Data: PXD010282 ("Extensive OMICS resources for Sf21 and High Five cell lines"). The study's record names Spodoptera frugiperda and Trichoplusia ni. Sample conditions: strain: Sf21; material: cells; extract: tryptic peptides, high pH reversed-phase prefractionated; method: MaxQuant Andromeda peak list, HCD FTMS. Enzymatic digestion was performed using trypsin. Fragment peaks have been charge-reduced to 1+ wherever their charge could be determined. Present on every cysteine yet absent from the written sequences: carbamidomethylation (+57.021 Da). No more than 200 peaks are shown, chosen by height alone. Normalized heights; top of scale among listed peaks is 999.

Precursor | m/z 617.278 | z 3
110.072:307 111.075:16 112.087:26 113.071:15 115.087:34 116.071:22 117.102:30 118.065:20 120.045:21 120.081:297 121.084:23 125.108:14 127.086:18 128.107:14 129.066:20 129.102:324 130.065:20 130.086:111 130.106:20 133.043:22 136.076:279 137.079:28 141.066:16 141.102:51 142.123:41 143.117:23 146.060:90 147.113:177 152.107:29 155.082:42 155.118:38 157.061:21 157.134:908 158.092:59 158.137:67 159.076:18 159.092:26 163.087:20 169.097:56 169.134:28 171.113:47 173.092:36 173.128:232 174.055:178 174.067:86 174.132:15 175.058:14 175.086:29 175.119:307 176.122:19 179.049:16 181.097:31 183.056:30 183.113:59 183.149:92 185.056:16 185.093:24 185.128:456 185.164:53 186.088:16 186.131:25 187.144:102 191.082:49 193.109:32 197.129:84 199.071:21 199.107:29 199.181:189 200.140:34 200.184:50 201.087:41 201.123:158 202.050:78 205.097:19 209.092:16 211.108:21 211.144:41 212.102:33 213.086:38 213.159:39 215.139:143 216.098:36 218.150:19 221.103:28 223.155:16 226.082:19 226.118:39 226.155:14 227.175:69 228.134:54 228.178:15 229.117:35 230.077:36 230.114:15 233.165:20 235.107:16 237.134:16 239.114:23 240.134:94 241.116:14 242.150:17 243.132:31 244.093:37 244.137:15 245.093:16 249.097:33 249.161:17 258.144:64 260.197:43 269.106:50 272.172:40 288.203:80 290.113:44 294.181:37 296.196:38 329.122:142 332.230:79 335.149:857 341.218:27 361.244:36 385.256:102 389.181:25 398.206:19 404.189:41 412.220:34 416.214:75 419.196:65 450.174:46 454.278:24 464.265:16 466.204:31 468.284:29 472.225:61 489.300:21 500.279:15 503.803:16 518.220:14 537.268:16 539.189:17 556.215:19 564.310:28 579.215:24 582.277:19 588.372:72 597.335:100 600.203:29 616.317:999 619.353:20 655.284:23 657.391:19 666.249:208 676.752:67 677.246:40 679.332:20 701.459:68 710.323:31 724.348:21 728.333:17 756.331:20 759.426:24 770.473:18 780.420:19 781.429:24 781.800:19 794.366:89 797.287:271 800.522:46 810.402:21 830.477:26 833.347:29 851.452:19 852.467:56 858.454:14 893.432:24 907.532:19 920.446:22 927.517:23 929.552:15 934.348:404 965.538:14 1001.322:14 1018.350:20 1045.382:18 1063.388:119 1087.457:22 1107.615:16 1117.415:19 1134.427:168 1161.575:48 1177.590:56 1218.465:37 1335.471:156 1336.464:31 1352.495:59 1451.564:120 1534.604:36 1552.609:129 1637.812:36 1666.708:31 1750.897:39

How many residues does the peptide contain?
Peptide length = 15 residues.

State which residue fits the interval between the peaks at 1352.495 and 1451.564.
Gap of 99.069 observed, consistent with residue mass 99.068 for valine (V).

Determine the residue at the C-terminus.
Arginine, R.

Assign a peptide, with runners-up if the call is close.
* ALLTVW(diox)AEHMSEDCR (strong)

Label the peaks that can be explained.
immonium H (110.072), immonium H M+1 (111.075), immonium R-NH3 (112.087), immonium C(cam) (133.043), a2 (157.134), y1-NH3 (158.092), a2 M+1 (158.137), immonium W (159.092), int(AE-CO) (173.092), int(TV-CO) (173.128), int(TV-CO) M+1 (174.132), y1 (175.119), y1 M+1 (176.122), int(TV-H2O) (183.113), b2 (185.128), b2 M+1 (186.131), int(LT-CO) (187.144), int(LT-H2O) (197.129), int(LL-CO) (199.181), int(LL-CO) M+1 (200.184), int(AE) (201.087), int(TV) (201.123), int(LT) (215.139), int(LL) (227.175), int(LL) M+1 (228.178), int(HM) (269.106), y4++ (290.113), y2 (335.149), int(VW(diox)A) (389.181), y3 (450.174), int(VW(diox)AE) (518.220), int(W(diox)AEH) (556.215), y4 (579.215), y5 (666.249), y10++ (676.752), y6 (797.287), y13++ (833.347), y7 (934.348), y8-H2O (1045.382), y8 (1063.388), y9 (1134.427), y10-NH3 (1335.471), y10-NH3 M+1 (1336.464), y10 (1352.495), y11 (1451.564), y12-H2O (1534.604), y12 (1552.609)

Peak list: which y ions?
y1, y2, y3, y4, y5, y6, y7, y8, y9, y10, y11, y12 and y13.

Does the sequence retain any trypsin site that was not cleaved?
None were missed.

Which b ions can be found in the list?
b2.

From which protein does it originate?
Ribosomal protein L3 (LOC118273128, Q8WQI9, Spodoptera frugiperda), residues 101 to 115; number of other genes with the same peptide: 1.